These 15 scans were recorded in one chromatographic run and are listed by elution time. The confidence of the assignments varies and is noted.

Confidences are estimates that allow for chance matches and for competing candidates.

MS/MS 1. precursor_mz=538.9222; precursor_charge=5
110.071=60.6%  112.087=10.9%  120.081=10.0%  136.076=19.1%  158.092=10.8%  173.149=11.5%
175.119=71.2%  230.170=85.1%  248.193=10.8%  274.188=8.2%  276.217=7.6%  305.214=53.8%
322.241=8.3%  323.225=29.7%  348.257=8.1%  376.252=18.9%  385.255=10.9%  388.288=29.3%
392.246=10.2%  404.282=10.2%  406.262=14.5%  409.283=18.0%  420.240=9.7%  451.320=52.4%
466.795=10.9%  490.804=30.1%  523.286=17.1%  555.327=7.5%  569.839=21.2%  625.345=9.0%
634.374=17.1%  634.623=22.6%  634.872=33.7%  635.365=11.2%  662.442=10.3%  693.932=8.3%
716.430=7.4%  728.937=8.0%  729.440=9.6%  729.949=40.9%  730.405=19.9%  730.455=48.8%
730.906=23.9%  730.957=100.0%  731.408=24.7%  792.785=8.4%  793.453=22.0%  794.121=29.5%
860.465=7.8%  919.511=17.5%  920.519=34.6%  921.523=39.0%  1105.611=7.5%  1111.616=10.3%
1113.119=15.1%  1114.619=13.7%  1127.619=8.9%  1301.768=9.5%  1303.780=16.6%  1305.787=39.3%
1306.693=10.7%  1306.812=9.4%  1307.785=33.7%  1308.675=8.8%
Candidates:
  [TMTpro]-TK[TMTpro]EDEK[TMTpro]DDK[TMTpro]PIR, probability 90%
Calculated mass: 2689.5757 Da
Fragment matches:
- immonium R-NH3, 112.09
- y1-NH3, 158.09
- y1, 175.12
- tag ion, 305.21
- y3, 385.26
- b1, 406.26
- y4++, 409.28
- y5++, 466.80
- b8+++, 625.35

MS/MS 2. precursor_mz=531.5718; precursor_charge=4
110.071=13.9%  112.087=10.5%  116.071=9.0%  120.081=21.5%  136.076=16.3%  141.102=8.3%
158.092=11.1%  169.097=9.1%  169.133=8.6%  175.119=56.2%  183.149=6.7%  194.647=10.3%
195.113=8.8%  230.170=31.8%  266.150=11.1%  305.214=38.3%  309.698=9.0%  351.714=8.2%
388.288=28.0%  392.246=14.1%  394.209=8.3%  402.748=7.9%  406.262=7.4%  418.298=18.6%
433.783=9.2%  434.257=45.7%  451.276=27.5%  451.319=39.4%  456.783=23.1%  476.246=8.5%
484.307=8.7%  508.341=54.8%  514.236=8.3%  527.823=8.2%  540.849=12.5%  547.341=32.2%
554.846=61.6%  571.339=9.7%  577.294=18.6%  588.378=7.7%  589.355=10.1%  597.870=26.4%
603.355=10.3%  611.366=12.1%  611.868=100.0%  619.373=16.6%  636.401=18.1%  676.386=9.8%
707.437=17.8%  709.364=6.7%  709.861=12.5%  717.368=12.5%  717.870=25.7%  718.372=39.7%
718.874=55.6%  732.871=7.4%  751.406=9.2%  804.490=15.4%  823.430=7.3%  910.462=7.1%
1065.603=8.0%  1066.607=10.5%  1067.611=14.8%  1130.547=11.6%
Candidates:
  [TMTpro]-EIEK[TMTpro]NPPAQGK[TMTpro], probability 99%
Calculated mass: 2122.2568 Da
Fragment matches:
- int(PPA), 266.15
- tag ion, 305.21
- int(PPAQ), 394.21
- y5++, 402.75
- a1, 406.26
- b1, 434.26
- y6++, 451.28
- y1, 451.32
- y2, 508.34
- b2, 547.34
- b4++, 554.85
- b5-NH3++, 603.36
- b5++, 611.87
- y3-NH3, 619.37
- y3, 636.40
- b3, 676.39
- y4, 707.44
- y5, 804.49

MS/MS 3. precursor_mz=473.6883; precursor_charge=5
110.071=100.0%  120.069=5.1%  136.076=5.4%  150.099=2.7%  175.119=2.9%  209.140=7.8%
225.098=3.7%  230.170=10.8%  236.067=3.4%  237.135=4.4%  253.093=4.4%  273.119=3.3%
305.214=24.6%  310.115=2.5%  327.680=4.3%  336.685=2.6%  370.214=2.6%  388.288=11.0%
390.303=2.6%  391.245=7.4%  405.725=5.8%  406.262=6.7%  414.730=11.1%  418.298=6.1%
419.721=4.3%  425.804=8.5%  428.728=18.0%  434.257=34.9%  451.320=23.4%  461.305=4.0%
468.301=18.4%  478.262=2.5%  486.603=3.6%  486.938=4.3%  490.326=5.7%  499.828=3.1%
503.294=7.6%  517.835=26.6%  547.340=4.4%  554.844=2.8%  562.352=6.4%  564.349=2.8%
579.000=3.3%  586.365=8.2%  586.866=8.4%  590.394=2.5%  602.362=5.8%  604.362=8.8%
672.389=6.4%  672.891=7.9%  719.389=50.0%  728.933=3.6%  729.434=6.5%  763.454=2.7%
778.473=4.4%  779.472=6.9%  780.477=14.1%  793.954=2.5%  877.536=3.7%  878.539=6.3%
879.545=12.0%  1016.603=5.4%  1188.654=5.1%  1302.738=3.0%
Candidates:
  [TMTpro]-LK[TMTpro]EEEEDK[TMTpro]K[TMTpro], probability 90%
Calculated mass: 2363.4054 Da
Fragment matches:
- tag ion, 305.21
- a1, 390.30
- b1, 418.30
- b2++, 425.80
- y1, 451.32
- b3++, 490.33
- y3++, 499.83
- b4++, 554.84
- y4++, 564.35

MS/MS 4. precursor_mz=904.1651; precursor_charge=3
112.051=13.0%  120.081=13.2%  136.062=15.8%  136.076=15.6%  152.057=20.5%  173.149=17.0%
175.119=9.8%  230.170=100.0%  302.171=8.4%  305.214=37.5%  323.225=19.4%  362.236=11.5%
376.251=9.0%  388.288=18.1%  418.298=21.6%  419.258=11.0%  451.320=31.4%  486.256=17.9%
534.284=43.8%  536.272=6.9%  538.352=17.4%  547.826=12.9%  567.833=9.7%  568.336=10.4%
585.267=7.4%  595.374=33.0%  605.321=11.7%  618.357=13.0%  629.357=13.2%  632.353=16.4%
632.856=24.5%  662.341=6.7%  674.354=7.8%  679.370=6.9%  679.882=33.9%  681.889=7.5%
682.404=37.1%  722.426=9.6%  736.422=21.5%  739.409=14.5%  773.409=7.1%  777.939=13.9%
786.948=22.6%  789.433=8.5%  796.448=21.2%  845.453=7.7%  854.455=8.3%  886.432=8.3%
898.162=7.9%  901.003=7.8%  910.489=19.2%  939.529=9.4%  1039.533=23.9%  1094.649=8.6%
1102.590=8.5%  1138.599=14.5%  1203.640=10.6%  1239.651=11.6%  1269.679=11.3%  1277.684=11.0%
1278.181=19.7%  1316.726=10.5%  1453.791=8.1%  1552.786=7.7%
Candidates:
  [TMTpro]-NDAGK[TMTpro]YTLTVENNSGSK[TMTpro], probability 99%
Calculated mass: 2709.4755 Da
Fragment matches:
- immonium Y, 136.08
- tag ion, 305.21
- b1, 419.26
- y1, 451.32
- b2, 534.28
- y2, 538.35
- b5++, 547.83
- y3, 595.37
- b3, 605.32
- b6++, 629.36
- b4, 662.34
- b7++, 679.88
- y4, 682.40
- b8++, 736.42
- b9-H2O++, 777.94
- b9++, 786.95
- y5, 796.45
- precursor-H2O+++, 898.16
- b11++, 901.00
- y6, 910.49
- y7, 1039.53
- b5, 1094.65
- y8, 1138.60
- y9, 1239.65
- y11, 1453.79

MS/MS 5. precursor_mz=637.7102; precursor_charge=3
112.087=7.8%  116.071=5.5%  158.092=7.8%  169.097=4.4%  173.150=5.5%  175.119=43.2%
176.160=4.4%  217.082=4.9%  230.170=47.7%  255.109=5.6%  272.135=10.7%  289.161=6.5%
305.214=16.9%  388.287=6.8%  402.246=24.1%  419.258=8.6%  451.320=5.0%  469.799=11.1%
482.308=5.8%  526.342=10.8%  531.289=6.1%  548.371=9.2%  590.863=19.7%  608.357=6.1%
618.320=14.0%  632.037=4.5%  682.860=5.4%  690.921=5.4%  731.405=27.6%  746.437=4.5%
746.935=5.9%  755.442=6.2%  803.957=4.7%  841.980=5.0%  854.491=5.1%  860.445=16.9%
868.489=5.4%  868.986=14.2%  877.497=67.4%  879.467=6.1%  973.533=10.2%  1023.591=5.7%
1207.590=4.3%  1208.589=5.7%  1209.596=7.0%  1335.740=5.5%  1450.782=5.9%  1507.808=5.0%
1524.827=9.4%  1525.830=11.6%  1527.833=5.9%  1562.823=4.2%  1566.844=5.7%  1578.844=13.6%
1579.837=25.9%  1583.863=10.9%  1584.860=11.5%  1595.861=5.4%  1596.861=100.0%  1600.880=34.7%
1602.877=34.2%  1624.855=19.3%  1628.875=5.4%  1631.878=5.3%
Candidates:
  [TMTpro]-NSK[TMTpro]IEISELNR, probability 99%
Calculated mass: 1910.1082 Da
Fragment matches:
- immonium R-NH3, 112.09
- y1-NH3, 158.09
- y1, 175.12
- y2-NH3, 272.14
- y2, 289.16
- tag ion, 305.21
- y3, 402.25
- b1, 419.26
- b3++, 469.80
- b4++, 526.34
- y4, 531.29
- b5++, 590.86
- y5, 618.32
- precursor-NH3+++, 632.04
- b7++, 690.92
- y6, 731.41
- b8-H2O++, 746.44
- y10++, 746.94
- b8++, 755.44
- y7, 860.45
- y8, 973.53

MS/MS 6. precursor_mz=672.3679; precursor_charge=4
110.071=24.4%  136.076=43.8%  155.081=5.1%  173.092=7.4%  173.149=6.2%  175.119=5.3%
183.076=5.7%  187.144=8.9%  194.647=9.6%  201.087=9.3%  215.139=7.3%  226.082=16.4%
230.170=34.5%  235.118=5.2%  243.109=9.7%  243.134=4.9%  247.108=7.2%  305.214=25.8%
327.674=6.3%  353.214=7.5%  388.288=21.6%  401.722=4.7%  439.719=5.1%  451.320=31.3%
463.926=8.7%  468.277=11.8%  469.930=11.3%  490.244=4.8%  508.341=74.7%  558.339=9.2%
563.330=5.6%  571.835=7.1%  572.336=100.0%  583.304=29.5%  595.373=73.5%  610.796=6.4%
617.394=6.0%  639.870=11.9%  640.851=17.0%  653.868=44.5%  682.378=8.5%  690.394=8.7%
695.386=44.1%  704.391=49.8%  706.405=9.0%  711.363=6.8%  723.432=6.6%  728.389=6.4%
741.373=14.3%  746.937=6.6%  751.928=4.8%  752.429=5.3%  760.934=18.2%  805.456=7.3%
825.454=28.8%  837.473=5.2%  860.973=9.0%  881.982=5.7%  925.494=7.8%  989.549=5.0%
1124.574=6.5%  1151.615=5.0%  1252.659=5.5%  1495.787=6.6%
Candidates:
  [TMTpro]-YDAGK[TMTpro]YTIEAENQSGK[TMTpro], probability 99%
Calculated mass: 2685.4431 Da
Fragment matches:
- immonium Y, 136.08
- int(EA-CO), 173.09
- int(EA-H2O), 183.08
- int(TI-CO), 187.14
- int(EA), 201.09
- int(TI), 215.14
- int(NQ), 243.11
- int(IE), 243.13
- tag ion, 305.21
- y4-H2O++, 353.21
- y1, 451.32
- b1, 468.28
- y2, 508.34
- b5-H2O++, 563.33
- b5++, 572.34
- b2, 583.30
- y3, 595.37
- b6++, 653.87
- b7-H2O++, 695.39
- b7++, 704.39
- y4-NH3, 706.41
- b4, 711.36
- y4, 723.43
- b8-H2O++, 751.93
- b8-H2O++ isotope, 752.43
- b8++, 760.93
- b9++, 825.45
- y5, 837.47
- b10++, 860.97
- b11++, 925.49

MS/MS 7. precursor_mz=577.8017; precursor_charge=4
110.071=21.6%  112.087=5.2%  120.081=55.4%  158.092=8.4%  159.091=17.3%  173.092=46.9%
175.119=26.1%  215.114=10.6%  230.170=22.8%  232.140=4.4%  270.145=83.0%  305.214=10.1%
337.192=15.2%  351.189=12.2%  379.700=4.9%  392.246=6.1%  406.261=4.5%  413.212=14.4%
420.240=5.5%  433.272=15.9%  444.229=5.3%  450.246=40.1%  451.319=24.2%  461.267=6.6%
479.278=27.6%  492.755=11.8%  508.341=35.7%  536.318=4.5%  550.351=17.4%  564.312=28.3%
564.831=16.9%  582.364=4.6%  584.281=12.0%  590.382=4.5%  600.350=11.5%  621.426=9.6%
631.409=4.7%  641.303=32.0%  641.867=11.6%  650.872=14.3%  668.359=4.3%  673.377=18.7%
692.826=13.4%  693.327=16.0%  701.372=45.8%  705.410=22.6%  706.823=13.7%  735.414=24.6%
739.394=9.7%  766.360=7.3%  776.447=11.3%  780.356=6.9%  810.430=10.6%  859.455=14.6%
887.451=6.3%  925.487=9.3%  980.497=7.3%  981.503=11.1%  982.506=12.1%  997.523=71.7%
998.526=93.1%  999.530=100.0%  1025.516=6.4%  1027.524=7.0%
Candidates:
  [TMTpro]-QSSSSRDDNMFQIGK[TMTpro], probability 99%
Calculated mass: 2307.1774 Da
Fragment matches:
- immonium R-NH3, 112.09
- immonium F, 120.08
- tag ion, 305.21
- b1, 433.27
- y1, 451.32
- y2, 508.34
- b8++, 584.28
- y3, 621.43
- b9++, 641.30
- b10++, 706.82
- b11++, 780.36

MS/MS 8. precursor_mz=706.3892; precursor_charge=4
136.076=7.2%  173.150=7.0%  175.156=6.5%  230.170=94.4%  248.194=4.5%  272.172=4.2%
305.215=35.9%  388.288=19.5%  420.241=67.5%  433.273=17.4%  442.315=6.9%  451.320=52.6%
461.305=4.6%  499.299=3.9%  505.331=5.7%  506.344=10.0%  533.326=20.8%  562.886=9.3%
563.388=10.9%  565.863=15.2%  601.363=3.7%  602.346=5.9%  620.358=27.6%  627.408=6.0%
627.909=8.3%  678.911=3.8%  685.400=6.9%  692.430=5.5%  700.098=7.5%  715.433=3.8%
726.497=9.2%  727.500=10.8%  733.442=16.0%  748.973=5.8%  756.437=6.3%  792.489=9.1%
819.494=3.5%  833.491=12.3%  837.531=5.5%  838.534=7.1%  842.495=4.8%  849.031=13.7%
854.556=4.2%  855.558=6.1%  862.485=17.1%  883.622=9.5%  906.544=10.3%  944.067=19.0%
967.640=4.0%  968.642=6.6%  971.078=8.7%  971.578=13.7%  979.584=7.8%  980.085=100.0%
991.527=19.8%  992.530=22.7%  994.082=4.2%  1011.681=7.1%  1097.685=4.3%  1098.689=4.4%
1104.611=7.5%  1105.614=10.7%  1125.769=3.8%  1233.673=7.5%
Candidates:
  [TMTpro]-QPAPK[TMTpro]PEPSFSEYASVQVPR, probability 90%
Calculated mass: 2821.5260 Da
Fragment matches:
- immonium Y, 136.08
- y2, 272.17
- tag ion, 305.22
- b1, 433.27
- y4, 499.30
- b5++, 565.86
- b3, 601.36
- b7++, 678.91
- y6, 685.40
- y7, 756.44
Apparently also in the isolation window: [TMTpro]-DLSLEEIQK[TMTpro]K[TMTpro]/3 at m/z 705.77, with y1 451.32, b2 533.33, b3 620.36, b4 733.44, b5 862.49, y2 883.62, b6 991.53, y3 1011.68, b7 1104.61

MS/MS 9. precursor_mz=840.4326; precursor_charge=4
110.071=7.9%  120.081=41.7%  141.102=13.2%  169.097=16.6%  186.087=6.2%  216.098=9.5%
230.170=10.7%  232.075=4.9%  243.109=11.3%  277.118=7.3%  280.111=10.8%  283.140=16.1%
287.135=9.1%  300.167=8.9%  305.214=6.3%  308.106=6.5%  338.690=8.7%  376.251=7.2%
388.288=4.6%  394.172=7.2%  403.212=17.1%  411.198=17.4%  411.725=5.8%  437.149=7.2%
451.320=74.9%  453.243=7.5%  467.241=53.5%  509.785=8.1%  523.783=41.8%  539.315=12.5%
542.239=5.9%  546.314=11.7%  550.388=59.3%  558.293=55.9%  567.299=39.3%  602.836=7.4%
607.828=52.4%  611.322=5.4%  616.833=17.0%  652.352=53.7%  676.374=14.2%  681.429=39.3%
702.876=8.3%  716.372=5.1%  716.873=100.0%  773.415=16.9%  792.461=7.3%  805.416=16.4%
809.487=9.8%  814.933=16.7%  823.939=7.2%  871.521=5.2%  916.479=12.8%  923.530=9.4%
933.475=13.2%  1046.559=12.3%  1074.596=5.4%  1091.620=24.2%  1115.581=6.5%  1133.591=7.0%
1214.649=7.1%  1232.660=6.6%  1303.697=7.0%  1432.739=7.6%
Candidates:
  [TMTpro]-AYHEQLSVAEITNAC[Carbamidomethyl]FEPANQMVK[TMTpro], probability 99%
Calculated mass: 3357.6983 Da
Fragment matches:
- immonium H, 110.07
- immonium F, 120.08
- int(PA-CO), 141.10
- int(PA), 169.10
- int(NA), 186.09
- int(TN), 216.10
- int(AC[Carbamidomethyl]), 232.08
- int(NQ), 243.11
- int(FE), 277.12
- int(C[Carbamidomethyl]F-CO), 280.11
- int(PAN), 283.14
- int(TNA), 287.14
- tag ion, 305.21
- int(C[Carbamidomethyl]F), 308.11
- b3++, 338.69
- b1, 376.25
- b4++, 403.21
- int(PANQ), 411.20
- int(C[Carbamidomethyl]FE), 437.15
- y1, 451.32
- b5++, 467.24
- b6++, 523.78
- b2, 539.32
- int(PANQM), 542.24
- y7++, 546.31
- y2, 550.39
- b7-H2O++, 558.29
- b7++, 567.30
- b8-H2O++, 607.83
- b8++, 616.83
- b9++, 652.35
- b3, 676.37
- y3, 681.43
- b10++, 716.87
- b11++, 773.42
- y4-NH3, 792.46
- b4, 805.42
- y4, 809.49
- b12-H2O++, 814.93
- b12++, 823.94
- b14++, 916.48
- y5, 923.53
- b5, 933.48
- b6, 1046.56
- y7-NH3, 1074.60
- y7, 1091.62
- b7-H2O, 1115.58
- b7, 1133.59
- b8-H2O, 1214.65
- b8, 1232.66
- b9, 1303.70
- b10, 1432.74

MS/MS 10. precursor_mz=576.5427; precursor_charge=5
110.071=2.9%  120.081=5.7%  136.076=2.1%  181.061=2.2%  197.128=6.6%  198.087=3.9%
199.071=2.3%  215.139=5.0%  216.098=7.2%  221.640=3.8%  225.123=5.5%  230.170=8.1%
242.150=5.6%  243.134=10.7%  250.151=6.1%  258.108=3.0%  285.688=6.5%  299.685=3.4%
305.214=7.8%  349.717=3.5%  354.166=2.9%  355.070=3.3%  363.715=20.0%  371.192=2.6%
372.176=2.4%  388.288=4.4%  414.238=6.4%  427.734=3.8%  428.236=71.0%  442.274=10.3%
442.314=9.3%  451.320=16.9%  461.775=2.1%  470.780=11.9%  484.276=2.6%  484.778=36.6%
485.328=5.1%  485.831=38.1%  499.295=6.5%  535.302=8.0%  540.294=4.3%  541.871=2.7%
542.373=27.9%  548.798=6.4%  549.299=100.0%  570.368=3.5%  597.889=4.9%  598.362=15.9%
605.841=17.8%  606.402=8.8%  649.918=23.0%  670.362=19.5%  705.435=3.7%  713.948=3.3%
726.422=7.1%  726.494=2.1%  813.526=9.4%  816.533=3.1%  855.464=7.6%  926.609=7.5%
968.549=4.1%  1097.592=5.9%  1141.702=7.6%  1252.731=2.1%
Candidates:
  [TMTpro]-HGVQELEIELQSQLSK[TMTpro]K[TMTpro], probability 99%
Calculated mass: 2877.6745 Da
Fragment matches:
- immonium H, 110.07
- int(QS-H2O), 198.09
- int(EL-CO), 215.14
- int(QS), 216.10
- b1++, 221.64
- int(EL-H2O), 225.12
- int(LQ), 242.15
- int(EL), 243.13
- b2++, 250.15
- int(QE), 258.11
- b3++, 299.69
- tag ion, 305.21
- int(ELE-H2O), 354.17
- b4++, 363.72
- int(QEL), 371.19
- int(ELE), 372.18
- b5++, 428.24
- b1, 442.27
- y2++, 442.31
- y1, 451.32
- int(IELQ), 484.28
- b6++, 484.78
- y3++, 485.83
- b2, 499.30
- b7-H2O++, 540.29
- y4++, 542.37
- b7++, 549.30
- a3, 570.37
- y5-NH3++, 597.89
- b3, 598.36
- b8++, 605.84
- y5++, 606.40
- y6++, 649.92
- b9++, 670.36
- y7-NH3++, 705.44
- y7++, 713.95
- b4, 726.42
- b5, 855.46
- b6, 968.55
- b7, 1097.59

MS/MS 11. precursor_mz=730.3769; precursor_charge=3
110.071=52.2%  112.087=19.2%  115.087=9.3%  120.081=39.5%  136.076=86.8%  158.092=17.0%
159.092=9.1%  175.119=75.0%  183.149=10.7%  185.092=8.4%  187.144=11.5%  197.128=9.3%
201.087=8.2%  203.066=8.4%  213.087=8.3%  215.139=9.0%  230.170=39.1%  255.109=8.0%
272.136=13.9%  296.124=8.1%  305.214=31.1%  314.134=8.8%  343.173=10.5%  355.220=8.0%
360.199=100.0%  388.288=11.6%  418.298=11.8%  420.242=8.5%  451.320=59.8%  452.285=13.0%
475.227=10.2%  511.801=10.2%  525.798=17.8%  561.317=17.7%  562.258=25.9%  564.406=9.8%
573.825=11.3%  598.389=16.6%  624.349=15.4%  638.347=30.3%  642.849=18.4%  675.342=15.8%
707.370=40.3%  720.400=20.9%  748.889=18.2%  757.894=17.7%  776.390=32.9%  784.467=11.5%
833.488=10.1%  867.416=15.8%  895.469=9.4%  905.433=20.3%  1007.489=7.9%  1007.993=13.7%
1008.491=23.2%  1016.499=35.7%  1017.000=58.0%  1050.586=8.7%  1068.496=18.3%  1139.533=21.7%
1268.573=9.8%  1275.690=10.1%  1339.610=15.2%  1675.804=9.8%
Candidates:
  [TMTpro]-FREIAEAYETLSDANR, probability 99%
Calculated mass: 2188.1085 Da
Fragment matches:
- immonium R-NH3, 112.09
- immonium F, 120.08
- immonium Y, 136.08
- y1-NH3, 158.09
- y1, 175.12
- int(TL-CO), 187.14
- int(TL-H2O), 197.13
- int(AE), 201.09
- int(SD), 203.07
- int(TL), 215.14
- y2-NH3, 272.14
- tag ion, 305.21
- y3-NH3, 343.17
- y3, 360.20
- b1, 452.29
- y4, 475.23
- b6++, 525.80
- b7++, 561.32
- y5, 562.26
- b8++, 642.85
- y6, 675.34
- b9++, 707.37
- b3-NH3, 720.40
- b10-H2O++, 748.89
- b10++, 757.89
- y7, 776.39
- b4-NH3, 833.49
- y8, 905.43
- b6, 1050.59
- y9, 1068.50
- y10, 1139.53
- y11, 1268.57
- y12, 1339.61

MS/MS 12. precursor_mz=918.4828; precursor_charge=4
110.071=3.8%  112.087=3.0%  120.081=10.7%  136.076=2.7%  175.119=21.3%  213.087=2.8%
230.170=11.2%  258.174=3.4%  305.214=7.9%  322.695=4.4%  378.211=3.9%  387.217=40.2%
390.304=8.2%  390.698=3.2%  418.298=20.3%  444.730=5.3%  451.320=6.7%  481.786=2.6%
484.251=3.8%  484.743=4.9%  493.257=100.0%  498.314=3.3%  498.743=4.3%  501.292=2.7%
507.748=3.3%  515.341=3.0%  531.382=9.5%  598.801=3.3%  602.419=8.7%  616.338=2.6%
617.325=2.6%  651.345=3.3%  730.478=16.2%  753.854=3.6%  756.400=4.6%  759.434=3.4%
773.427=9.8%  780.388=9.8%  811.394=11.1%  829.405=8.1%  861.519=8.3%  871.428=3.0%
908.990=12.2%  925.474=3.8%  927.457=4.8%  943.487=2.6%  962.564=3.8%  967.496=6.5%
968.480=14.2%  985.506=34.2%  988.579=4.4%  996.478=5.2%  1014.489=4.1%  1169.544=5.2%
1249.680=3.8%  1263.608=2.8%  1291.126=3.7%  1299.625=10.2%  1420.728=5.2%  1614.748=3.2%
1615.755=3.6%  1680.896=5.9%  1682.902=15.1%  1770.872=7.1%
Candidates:
  [TMTpro]-SQMEFSISALSIQEPSNGTAASEPRPLSK[TMTpro], probability 60%
Fragment matches:
- immonium R-NH3, 112.09
- immonium F, 120.08
- tag ion, 305.21
- y1, 451.32
- b3, 651.35
- y4-H2O, 730.48
- y12++, 759.43
- b4, 780.39
- b5, 927.46
- b6-H2O, 996.48
- b6, 1014.49

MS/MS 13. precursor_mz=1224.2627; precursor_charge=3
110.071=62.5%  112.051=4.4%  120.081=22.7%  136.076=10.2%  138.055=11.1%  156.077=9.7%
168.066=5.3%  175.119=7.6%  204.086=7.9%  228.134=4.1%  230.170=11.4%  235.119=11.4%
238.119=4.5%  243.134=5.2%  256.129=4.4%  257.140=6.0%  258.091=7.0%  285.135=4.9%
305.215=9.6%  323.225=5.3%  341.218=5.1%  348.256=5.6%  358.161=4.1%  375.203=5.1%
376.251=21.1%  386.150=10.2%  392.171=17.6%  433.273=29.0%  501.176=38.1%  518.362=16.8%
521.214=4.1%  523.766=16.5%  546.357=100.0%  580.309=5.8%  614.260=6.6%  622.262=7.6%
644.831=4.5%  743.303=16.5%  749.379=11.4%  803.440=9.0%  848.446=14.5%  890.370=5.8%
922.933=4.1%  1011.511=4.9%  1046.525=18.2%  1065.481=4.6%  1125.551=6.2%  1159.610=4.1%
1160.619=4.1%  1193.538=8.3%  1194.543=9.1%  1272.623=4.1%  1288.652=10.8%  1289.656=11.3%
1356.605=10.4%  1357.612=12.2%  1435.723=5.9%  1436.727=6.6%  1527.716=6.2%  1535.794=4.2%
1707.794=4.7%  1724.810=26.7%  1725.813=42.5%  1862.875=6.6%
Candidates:
  [TMTpro]-AGLPC[Carbamidomethyl]QDLEFVQFHPTGIYGAGC[Carbamidomethyl]LITEGC[Carbamidomethyl]R, probability 99%
Calculated mass: 3669.7703 Da
Fragment matches:
- immonium H, 110.07
- immonium F, 120.08
- immonium Y, 136.08
- y1, 175.12
- int(VQ), 228.13
- int(HP), 235.12
- int(PTG-H2O), 238.12
- int(LE), 243.13
- int(PTG), 256.13
- int(FH-CO), 257.14
- int(PC[Carbamidomethyl]), 258.09
- int(FH), 285.14
- tag ion, 305.22
- a1, 348.26
- int(DLE), 358.16
- int(FVQ), 375.20
- b1, 376.25
- int(PC[Carbamidomethyl]Q), 386.15
- y3, 392.17
- b2, 433.27
- int(PC[Carbamidomethyl]QD), 501.18
- a3, 518.36
- y4, 521.21
- b3, 546.36
- int(PC[Carbamidomethyl]QDL), 614.26
- y5, 622.26
- int(PC[Carbamidomethyl]QDLE), 743.30
- b5, 803.44
- y17-NH3++, 922.93
- b7, 1046.53
- y9, 1065.48
- b8, 1159.61
- b8 isotope, 1160.62
- y11, 1193.54
- y11 isotope, 1194.54
- b9, 1288.65
- b9 isotope, 1289.66
- y12, 1356.61
- y12 isotope, 1357.61
- b10, 1435.72
- b10 isotope, 1436.73
- y16-NH3, 1707.79
- y16, 1724.81
- y16 isotope, 1725.81

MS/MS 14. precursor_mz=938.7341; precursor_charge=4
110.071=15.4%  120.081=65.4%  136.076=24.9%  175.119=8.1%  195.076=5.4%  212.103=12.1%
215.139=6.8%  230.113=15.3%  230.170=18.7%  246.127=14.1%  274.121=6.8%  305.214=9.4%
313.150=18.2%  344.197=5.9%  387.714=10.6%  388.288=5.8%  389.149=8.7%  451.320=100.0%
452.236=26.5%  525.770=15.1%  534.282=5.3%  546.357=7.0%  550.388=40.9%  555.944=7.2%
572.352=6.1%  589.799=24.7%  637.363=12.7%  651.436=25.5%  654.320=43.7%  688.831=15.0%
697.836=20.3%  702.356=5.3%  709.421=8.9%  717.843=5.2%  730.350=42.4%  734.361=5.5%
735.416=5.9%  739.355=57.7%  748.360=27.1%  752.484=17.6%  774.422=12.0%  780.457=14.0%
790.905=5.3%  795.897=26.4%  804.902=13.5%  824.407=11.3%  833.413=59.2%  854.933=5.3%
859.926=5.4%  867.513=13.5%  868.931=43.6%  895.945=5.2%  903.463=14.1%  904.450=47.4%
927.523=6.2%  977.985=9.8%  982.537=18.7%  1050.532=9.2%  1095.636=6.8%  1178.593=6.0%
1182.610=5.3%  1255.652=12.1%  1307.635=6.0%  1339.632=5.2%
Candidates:
  [TMTpro]-GQFHEFQESTIGAAFLTQTVC[Carbamidomethyl]LDDTTVK[TMTpro], probability 99%
Calculated mass: 3750.9060 Da
Fragment matches:
- immonium H, 110.07
- immonium F, 120.08
- int(TQ-H2O), 212.10
- int(TI), 215.14
- int(TQ), 230.11
- int(C[Carbamidomethyl]L-CO), 246.13
- int(C[Carbamidomethyl]L), 274.12
- tag ion, 305.21
- b4++, 387.71
- int(C[Carbamidomethyl]LD), 389.15
- y1, 451.32
- b5++, 452.24
- b6++, 525.77
- y2, 550.39
- b7++, 589.80
- b3, 637.36
- y3, 651.44
- b8++, 654.32
- b9-H2O++, 688.83
- b9++, 697.84
- b10-H2O++, 739.36
- b10++, 748.36
- y4, 752.48
- b4, 774.42
- b11-H2O++, 795.90
- b11++, 804.90
- b12-H2O++, 824.41
- b12++, 833.41
- b13-H2O++, 859.93
- y5, 867.51
- b13++, 868.93
- b14-NH3++, 895.95
- b5, 903.46
- b14++, 904.45
- b15++, 977.99
- y6, 982.54
- b6, 1050.53
- b7, 1178.59
- y8, 1255.65
- b8, 1307.64

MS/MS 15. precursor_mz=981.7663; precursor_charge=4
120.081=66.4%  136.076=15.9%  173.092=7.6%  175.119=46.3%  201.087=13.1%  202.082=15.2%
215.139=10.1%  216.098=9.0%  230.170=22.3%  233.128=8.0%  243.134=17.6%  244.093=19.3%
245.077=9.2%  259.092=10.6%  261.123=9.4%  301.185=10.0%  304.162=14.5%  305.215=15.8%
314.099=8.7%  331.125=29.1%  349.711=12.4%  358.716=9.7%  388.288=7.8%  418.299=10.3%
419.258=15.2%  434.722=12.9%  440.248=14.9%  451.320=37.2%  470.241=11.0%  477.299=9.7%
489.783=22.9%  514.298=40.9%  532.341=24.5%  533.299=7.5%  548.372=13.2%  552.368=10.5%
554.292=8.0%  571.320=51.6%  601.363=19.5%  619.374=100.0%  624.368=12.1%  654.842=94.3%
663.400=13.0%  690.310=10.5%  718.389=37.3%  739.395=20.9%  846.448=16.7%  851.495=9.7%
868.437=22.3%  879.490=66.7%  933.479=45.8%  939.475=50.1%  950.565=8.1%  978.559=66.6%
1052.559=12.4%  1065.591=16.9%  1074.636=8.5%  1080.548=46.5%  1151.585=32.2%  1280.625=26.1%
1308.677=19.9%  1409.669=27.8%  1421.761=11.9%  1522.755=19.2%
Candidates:
  [TMTpro]-TAFDEAIAELDTLNEDSYK[TMTpro]DSTLIMQLLR, probability 90%
Calculated mass: 3923.0371 Da
Fragment matches:
- immonium F, 120.08
- immonium Y, 136.08
- y1, 175.12
- tag ion, 305.22
- b2, 477.30
- b3, 624.37
- b4, 739.40
- b5, 868.44
- b6, 939.48
- b7, 1052.56
- y9, 1074.64

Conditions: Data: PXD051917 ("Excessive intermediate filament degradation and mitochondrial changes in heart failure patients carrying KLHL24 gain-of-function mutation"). Derived from Homo sapiens. Protease used: trypsin. The measurements used Orbitrap Exploris 480 as the mass spectrometer and HCD for fragmentation.